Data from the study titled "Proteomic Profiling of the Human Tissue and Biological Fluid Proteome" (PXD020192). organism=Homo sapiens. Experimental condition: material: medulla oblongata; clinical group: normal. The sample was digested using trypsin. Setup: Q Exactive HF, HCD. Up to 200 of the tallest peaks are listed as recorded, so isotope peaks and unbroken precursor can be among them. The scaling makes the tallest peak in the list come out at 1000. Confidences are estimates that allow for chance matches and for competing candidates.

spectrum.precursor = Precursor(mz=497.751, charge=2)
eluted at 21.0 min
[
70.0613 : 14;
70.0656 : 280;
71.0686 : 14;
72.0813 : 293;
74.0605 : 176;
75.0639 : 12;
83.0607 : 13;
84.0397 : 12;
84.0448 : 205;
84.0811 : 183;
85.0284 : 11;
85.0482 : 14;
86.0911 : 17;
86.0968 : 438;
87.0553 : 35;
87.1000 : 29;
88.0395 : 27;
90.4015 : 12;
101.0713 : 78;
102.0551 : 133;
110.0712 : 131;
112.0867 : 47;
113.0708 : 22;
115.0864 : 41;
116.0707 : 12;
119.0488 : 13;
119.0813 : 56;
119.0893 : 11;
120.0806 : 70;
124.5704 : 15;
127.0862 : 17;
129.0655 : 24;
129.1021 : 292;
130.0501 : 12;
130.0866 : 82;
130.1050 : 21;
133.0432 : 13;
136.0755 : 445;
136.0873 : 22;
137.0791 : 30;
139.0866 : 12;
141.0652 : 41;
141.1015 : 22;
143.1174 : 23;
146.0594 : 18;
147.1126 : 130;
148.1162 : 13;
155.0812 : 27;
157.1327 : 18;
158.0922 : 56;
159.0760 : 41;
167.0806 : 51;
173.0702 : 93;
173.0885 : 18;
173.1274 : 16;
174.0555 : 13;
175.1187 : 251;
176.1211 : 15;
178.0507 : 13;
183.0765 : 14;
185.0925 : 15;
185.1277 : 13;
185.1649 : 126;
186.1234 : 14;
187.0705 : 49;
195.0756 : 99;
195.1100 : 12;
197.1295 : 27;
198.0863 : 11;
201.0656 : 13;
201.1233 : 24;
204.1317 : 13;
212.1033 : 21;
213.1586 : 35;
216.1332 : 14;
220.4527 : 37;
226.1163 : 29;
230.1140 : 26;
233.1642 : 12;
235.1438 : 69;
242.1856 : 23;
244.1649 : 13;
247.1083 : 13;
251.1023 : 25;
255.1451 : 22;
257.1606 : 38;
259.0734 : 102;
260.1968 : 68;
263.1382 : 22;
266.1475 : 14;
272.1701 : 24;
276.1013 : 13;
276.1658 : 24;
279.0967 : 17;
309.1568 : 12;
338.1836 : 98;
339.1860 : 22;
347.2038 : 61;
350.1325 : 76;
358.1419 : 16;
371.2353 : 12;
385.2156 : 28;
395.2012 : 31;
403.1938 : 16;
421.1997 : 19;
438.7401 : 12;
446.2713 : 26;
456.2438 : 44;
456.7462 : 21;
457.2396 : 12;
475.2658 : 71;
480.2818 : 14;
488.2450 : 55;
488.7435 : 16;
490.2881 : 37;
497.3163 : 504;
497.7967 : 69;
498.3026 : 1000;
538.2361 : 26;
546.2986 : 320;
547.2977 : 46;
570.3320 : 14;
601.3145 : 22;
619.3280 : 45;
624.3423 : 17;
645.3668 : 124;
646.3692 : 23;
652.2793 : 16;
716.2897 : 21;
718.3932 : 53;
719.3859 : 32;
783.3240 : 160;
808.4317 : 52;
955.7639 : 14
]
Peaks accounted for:
* 175.1187 = y1
* 276.1658 = y2
* 347.2038 = y3
* 475.2658 = y4
* 546.2986 = y5
* 645.3668 = y6
* 808.4317 = y7
* 187.0705 = b2
* 350.1325 = b3
* 158.0922 = y1-NH3
* 159.0760 = a2
* 72.0813 = imm(V)
* 74.0605 = imm(T)
* 84.0448 = imm(Q-NH3)
* 88.0395 = imm(D)
* 101.0713 = imm(Q)
* 112.0867 = imm(R-NH3)
* 136.0755 = imm(Y)
* 75.0639 = imm(T) 13C
* 85.0482 = imm(Q-NH3) 13C
* 137.0791 = imm(Y) 13C
* 176.1211 = y1 13C
* 547.2977 = y5 13C
* 646.3692 = y6 13C
Assignment: ADYVAQATR - 0.98
PTMs: none
Elemental formula: C42H67N13O15
Calculated monoisotopic mass: 993.4880 Da
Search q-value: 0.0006
Protein match: Heme-binding protein 1 (HEBP1, Q9NRV9)
Location: 142-150
Protein's organism: Homo sapiens
Precursor neutral mass: 993.487 Da
Peptide ends: one end was not made by the enzyme
Residues whose order the peaks leave open: A1-D2